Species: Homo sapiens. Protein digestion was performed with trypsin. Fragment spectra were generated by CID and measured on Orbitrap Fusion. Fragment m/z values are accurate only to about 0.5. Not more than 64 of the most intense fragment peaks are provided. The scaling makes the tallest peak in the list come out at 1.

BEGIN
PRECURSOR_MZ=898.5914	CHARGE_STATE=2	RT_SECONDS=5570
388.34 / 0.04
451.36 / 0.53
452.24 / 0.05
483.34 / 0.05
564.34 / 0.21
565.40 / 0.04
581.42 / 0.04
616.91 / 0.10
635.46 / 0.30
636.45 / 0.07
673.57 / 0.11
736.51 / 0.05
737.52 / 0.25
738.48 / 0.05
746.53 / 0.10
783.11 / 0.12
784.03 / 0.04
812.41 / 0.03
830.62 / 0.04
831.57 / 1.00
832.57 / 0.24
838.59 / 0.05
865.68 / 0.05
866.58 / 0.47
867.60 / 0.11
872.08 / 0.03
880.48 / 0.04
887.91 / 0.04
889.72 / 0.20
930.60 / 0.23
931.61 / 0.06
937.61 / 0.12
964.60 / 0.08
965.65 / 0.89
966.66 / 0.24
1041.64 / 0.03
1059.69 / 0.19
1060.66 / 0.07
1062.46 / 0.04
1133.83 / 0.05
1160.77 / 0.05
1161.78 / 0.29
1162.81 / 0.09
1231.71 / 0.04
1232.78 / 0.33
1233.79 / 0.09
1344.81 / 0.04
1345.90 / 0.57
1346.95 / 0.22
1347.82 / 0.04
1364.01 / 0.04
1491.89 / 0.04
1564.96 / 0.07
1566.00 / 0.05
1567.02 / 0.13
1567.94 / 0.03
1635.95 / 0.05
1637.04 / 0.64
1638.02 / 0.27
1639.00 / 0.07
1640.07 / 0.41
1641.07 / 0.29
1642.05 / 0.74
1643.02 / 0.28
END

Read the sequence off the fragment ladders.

Taking the precursor at m/z 898.5914 with its charge of 2+, we get a neutral mass of 1795.168 Da.

The y-ion series, read from the C-terminus, with a start of 19.018 (water plus a proton):
y1 451.36: +432.34 = K(+304.21)
y2 564.34: +112.98 = L/I
y3 635.46: +71.12 = A
y5 831.57: +196.11 = possibly P + V (order not shown)
y6 930.60: +99.03 = V
y7 1059.69: +129.09 = E
Interval from the last y ion to the full peptide (MH+): 736.49 = K(+304.21) with the terminal +304.21

b series, read from the N-terminus, beginning at a proton (1.007):
b1 737.52: +736.51 = K(+304.21) with the terminal +304.21
b2 866.58: +129.06 = E
b3 965.65: +99.07 = V
b5 1161.78: +196.13 = possibly P + V (order not shown)
b6 1232.78: +71.00 = A
b7 1345.90: +113.12 = L/I
End of the b ladder to MH+ - H2O: 432.26 = K(+304.21)

These singly charged ions give only part of the sequence: (tmtpro)-K(tmtpro)EV(196.13 Da)ALK(tmtpro). Leu and Ile weigh the same, so both are written L.

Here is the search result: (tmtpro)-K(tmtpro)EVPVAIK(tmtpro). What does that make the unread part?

- PV: calculated 196.121, observed 196.13
Total: 1795.175 Da calculated, 1795.168 Da from the precursor.

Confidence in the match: 99%
Matched peaks: 451.36 (y1) | 452.24 (y1 isotope) | 564.34 (y2) | 565.40 (y2 isotope) | 581.42 (b5++) | 616.91 (b6++) | 635.46 (y3) | 636.45 (y3 isotope) | 673.57 (b7++) | 737.52 (b1) | 738.48 (b1 isotope) | 831.57 (y5) | 832.57 (y5 isotope) | 838.59 (a2) | 866.58 (b2) | 867.60 (b2 isotope) | 889.72 (precursor-H2O++) | 930.60 (y6) | 931.61 (y6 isotope) | 937.61 (a3) | 965.65 (b3) | 966.66 (b3 isotope) | 1041.64 (y7-H2O) | 1059.69 (y7) | 1060.66 (y7 isotope) | 1133.83 (a5) | 1161.78 (b5) | 1162.81 (b5 isotope) | 1232.78 (b6) | 1233.79 (b6 isotope) | 1345.90 (b7) | 1346.95 (b7 isotope)